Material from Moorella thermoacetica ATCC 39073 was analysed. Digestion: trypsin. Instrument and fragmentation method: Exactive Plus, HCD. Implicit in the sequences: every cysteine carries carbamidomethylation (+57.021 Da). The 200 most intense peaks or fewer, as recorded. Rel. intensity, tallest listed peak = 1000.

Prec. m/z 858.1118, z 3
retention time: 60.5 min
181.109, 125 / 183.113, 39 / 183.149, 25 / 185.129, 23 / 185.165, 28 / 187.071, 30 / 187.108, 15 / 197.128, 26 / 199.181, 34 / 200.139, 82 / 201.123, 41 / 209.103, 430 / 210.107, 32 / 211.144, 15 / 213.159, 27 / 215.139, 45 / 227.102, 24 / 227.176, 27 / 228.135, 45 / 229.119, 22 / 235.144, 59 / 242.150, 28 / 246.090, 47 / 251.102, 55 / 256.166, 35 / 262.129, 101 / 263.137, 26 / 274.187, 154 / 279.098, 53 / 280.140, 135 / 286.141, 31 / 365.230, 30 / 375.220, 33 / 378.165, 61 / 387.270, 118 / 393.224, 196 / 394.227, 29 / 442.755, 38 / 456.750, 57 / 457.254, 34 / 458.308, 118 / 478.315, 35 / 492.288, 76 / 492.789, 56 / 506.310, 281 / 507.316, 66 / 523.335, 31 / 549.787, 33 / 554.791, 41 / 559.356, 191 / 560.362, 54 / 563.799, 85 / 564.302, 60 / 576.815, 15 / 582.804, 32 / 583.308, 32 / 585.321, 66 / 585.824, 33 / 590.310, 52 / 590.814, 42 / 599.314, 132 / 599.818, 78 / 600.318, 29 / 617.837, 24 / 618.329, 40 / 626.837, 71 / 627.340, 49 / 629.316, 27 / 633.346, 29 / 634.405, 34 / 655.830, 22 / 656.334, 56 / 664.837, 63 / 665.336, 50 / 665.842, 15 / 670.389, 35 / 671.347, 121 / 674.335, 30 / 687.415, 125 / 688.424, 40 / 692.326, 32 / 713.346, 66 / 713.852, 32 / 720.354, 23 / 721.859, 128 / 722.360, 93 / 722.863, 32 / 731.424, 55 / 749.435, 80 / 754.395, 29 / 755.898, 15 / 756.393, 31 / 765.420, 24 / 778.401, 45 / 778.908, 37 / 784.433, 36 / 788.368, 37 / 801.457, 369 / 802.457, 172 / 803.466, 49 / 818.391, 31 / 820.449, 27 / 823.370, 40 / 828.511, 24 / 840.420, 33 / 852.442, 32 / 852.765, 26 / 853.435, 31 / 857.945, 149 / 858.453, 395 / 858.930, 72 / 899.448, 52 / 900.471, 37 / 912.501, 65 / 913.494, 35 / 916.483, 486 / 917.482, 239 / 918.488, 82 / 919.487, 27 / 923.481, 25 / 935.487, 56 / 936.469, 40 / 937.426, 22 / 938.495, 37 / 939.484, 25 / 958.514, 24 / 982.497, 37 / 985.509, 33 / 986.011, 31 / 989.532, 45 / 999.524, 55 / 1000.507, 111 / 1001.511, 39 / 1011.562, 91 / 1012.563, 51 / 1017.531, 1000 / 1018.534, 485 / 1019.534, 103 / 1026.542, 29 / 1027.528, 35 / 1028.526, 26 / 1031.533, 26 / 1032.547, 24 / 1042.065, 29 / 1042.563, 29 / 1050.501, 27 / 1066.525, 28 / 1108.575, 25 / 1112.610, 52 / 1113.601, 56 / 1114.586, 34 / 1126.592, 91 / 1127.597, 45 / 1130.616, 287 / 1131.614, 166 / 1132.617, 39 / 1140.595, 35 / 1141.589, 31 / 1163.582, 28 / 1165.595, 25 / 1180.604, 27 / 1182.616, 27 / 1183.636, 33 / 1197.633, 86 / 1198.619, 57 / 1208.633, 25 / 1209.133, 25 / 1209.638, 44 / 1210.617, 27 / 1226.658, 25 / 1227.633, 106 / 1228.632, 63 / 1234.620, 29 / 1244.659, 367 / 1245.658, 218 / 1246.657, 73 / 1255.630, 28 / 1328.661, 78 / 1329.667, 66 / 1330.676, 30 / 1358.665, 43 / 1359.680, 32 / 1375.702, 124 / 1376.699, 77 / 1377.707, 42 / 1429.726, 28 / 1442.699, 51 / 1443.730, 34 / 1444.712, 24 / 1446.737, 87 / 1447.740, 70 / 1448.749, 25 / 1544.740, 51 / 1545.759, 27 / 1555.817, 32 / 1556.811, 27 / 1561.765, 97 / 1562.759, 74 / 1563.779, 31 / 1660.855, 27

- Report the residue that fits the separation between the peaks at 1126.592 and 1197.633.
  Measured gap 71.041 versus residue mass 71.037: a match to alanine (A).

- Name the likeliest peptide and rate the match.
  HAALLKDYVDAMNLTDNQTAIVR
Estimated confidence: secure, 99%

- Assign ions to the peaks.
  y2 (274.187) | y3 (387.270) | y4 (458.308) | y5 (559.356) | y6 (687.415) | y7 (801.457) | y8 (916.483) | y9 (1017.531) | y10 (1130.616) | y11 (1244.659) | y12 (1375.702) | y13 (1446.737) | y14 (1561.765) | y21^2+ (1182.616) | b2 (209.103) | b3 (280.140) | b4 (393.224) | b5 (506.310) | b6 (634.405) | b7 (749.435) | b7^2+ (375.220) | b8 (912.501) | b8^2+ (456.750) | b9 (1011.562) | b10 (1126.592) | b10^2+ (563.799) | b11 (1197.633) | b11^2+ (599.314) | b12 (1328.661) | b12^2+ (664.837) | b13 (1442.699) | b13^2+ (721.859) | b14^2+ (778.401) | y6-NH3 (670.389) | y7-NH3 (784.433) | y9-H2O (999.524) | y9-NH3 (1000.507) | y10-H2O (1112.610) | y11-H2O (1226.658) | y11-NH3 (1227.633) | y12-NH3 (1358.665) | y14-NH3 (1544.740) | b3-H2O (262.129) | b7-H2O (731.424) | b10-H2O (1108.575) | b10-H2O^2+ (554.791) | b11-NH3 (1180.604) | b11-H2O^2+ (590.310) | b12-H2O^2+ (655.830) | b13-NH3^2+ (713.346) | a2 (181.109) | a4 (365.230) | a5 (478.315) | parent-NH3^3+ (852.442) | int. AL (185.129) | int. IV-CO (185.165) | int. DA (187.071) | int. LT-H2O (197.128) | int. LL-CO (199.181) | int. NL-CO (200.139) | int. IV (213.159) | int. LT (215.139) | int. LL (227.176) | int. NL (228.135) | int. YV-CO (235.144) | int. MN (246.090) | int. DY-CO (251.102) | int. AAL (256.166) | int. YV (263.137) | int. DY (279.098) | int. VDA (286.141) | int. DYV (378.165) | b2 M+1 (210.107) | b4 M+1 (394.227) | b8^2+ M+1 (457.254) | b5 M+1 (507.316) | y5 M+1 (560.362) | b10^2+ M+1 (564.302) | b11-H2O^2+ M+1 (590.814) | b11^2+ M+1 (599.818) | b11^2+ M+2 (600.318) | b12^2+ M+1 (665.336) | b12^2+ M+2 (665.842) | y6 M+1 (688.424) | b13-NH3^2+ M+1 (713.852) | b13^2+ M+1 (722.360) | b13^2+ M+2 (722.863) | b14^2+ M+1 (778.908) | y7 M+1 (802.457) | y7 M+2 (803.466) | y8 M+1 (917.482) | y8 M+2 (918.488) | y8 M+3 (919.487) | y9-NH3 M+1 (1001.511) | b9 M+1 (1012.563) | y9 M+1 (1018.534) | y9 M+2 (1019.534) | b10 M+1 (1127.597) | y10 M+1 (1131.614) | y10 M+2 (1132.617) | y11-NH3 M+1 (1228.632) | y11 M+1 (1245.658) | y11 M+2 (1246.657) | b12 M+1 (1329.667) | b12 M+2 (1330.676) | y12 M+1 (1376.699) | y12 M+2 (1377.707) | y13 M+1 (1447.740) | y13 M+2 (1448.749) | y14 M+1 (1562.759)

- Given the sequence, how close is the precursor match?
  Error +0.8 ppm vs. calculated m/z 858.1111.

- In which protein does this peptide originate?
  Methylenetetrahydrofolate reductase (Moth_1191, Q2RJ84), residues 35 to 57; it is shared, with other genes numbering 1.

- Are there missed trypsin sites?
  The missed-cleavage count is 1, with no cut after K6.

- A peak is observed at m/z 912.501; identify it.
  The annotation at m/z 912.501 is b8, which stands for the first 8 residues (HAALLKDY), charge 1+.